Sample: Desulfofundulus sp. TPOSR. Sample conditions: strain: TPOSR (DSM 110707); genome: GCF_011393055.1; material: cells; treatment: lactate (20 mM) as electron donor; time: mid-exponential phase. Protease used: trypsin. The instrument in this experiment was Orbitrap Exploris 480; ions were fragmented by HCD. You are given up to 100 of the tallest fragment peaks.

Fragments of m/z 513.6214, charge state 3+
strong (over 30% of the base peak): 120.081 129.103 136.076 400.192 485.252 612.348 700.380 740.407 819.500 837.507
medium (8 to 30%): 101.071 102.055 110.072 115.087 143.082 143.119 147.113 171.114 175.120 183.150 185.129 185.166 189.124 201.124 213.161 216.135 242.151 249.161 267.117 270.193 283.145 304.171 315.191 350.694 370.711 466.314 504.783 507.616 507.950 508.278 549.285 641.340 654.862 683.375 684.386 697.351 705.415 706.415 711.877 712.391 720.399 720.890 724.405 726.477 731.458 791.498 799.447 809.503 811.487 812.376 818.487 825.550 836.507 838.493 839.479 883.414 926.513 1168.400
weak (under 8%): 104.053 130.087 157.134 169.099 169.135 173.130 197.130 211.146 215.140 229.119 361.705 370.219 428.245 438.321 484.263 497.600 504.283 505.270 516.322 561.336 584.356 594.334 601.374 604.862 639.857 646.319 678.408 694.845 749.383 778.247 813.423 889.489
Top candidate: VNRLEQVSKYFR
Match confidence: near certain
PTMs: none
Chemical formula: C69H111N21O19
Calculated monoisotopic mass: 1537.8365 Da
Mass error: +3.8 ppm
Intensity explained: 38%
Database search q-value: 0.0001
Residues whose order the peaks leave open: N2-R3, L4-E5, Y10-F11
Annotation: 175.120: y1, 485.252: y3, 700.380: y5, 350.694: y5^2, 799.447: y6, 720.399: y11^2, 370.219: b3, 612.348: b5, 740.407: b6, 370.711: b6^2, 839.479: b7, 926.513: b8, 654.862: y10-17^2, 711.877: y11-17^2, 594.334: b5-18, 361.705: b6-18^2, 584.356: a5, 811.487: a7, 507.616: precursor-18^3, 507.950: precursor-17^3, 101.071: imm. Q, 102.055: imm. E, 120.081: imm. F, 136.076: imm. Y